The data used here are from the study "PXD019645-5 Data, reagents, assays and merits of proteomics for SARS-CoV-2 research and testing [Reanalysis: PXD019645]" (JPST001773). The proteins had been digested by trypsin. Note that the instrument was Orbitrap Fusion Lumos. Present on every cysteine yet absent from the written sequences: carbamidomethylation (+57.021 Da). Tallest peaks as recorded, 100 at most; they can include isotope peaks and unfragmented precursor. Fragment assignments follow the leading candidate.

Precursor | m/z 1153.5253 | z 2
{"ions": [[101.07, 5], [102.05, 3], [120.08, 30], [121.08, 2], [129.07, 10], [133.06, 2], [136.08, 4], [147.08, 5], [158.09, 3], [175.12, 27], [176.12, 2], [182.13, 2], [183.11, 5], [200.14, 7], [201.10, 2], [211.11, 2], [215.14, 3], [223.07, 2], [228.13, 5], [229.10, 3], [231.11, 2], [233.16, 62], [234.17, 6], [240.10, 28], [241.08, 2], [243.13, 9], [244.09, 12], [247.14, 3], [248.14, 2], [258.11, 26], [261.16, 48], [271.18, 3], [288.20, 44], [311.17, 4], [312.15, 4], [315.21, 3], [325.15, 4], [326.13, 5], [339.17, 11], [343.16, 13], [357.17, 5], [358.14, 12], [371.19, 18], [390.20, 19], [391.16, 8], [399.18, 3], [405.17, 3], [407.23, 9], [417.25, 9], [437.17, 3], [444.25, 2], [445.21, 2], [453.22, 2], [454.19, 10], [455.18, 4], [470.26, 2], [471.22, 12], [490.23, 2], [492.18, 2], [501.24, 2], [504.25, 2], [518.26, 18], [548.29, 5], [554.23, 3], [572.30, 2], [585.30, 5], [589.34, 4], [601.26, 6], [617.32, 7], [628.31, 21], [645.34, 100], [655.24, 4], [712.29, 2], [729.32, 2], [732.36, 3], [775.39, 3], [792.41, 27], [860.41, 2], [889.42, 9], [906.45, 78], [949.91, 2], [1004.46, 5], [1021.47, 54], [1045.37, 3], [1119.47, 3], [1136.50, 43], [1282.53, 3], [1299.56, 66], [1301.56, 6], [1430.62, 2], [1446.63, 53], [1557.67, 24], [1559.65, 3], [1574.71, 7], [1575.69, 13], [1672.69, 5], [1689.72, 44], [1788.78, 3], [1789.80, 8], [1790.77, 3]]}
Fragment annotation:
- y1, 175.12
- y2, 288.20
- y3, 417.25
- y4, 548.29
- y5, 645.34
- y6, 792.41
- y7, 906.45
- y8, 1021.47
- y9, 1136.50
- y10, 1299.56
- y11, 1446.63
- y13, 1689.72
- y14, 1788.78
- b2, 261.16
- b3, 390.20
- b4, 518.26
- b5, 617.32
- b6, 732.36
- b7, 860.41
- y1-NH3, 158.09
- y2-NH3, 271.18
- y5-NH3, 628.31
- y6-NH3, 775.39
- y7-NH3, 889.42
- y8-NH3, 1004.46
- y9-NH3, 1119.47
- y10-NH3, 1282.53
- y12-NH3, 1557.67
- y13-NH3, 1672.69
- y15-H2O++, 949.91
- b4-NH3, 501.24
- a2, 233.16
- a5, 589.34
- int QV-CO, 200.14
- int PM-CO, 201.10
- int LE-CO, 215.14
- int QV, 228.13
- int PM, 229.10
- int EQ-H2O, 240.10
- int LE, 243.13
- int DQ, 244.09
- int EQ, 258.11
- int EQV-H2O, 339.17
- int QVD, 343.16
- int EQV, 357.17
- int LEQ, 371.19
- int DQF, 391.16
- int LEQV, 470.26
- int QVDQ, 471.22
- int VDQF, 490.23
- imm(Q), 101.07
- imm(E), 102.05
- imm(F), 120.08
- imm(Y), 136.08
- imm(F) isotope, 121.08
- y1 isotope, 176.12
- a2 isotope, 234.17
Leading candidate: FLEQVDQFYDDNFPMEIR
How sure: 99%
Mods: none; Elemental formula: C105H148N24O33S; Calculated mass: 2305.0361 Da; Intensity explained: 85%; Residues whose order the peaks leave open: F1-L2